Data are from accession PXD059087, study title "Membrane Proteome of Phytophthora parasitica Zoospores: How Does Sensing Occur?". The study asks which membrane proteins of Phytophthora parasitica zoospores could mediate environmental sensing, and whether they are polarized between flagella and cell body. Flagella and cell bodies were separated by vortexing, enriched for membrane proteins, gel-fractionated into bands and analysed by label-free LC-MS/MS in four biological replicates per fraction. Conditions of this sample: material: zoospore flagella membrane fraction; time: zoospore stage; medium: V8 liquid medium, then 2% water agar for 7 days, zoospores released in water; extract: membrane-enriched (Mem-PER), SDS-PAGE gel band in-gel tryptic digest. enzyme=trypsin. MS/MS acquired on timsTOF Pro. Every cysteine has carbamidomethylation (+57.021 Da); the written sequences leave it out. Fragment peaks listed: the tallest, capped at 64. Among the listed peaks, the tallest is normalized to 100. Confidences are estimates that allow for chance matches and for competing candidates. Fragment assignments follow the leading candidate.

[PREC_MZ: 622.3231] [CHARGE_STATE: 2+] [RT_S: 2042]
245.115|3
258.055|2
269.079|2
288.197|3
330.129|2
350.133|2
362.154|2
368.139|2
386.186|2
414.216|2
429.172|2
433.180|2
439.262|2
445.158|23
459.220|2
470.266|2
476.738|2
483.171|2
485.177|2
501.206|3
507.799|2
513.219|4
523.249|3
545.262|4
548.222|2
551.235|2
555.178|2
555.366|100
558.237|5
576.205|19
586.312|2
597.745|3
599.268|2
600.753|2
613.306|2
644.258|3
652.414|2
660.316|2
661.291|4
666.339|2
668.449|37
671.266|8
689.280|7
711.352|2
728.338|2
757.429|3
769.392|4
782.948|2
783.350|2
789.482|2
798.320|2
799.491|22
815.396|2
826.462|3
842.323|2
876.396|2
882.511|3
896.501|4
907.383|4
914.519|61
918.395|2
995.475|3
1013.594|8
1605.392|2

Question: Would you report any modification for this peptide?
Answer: No modification to report.

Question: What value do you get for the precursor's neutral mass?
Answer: The value is 1242.632 Da, the product of (m/z − 1.00728) and 2.

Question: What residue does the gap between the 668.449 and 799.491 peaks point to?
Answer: The observed gap, 131.042, agrees with the residue mass of methionine (M), 131.040.

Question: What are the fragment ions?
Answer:
ion	m/z
y5	555.366
y6 +L	668.449
y7 +M	799.491
y8 +D	914.519
y9 +V	1013.594
b3 +DDV	330.129
b4 +D	445.158
b5 +M	576.205
b6 +L	689.280
y8-H2O	896.501
b6-H2O	671.266
a6	661.291

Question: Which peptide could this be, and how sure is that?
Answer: {"DDVDMLPVALR": "99%"}

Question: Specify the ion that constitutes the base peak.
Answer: Assignment for m/z 555.366: y5, i.e. the last 5 residues (PVALR), charge 1+.

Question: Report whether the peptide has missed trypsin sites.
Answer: None were missed.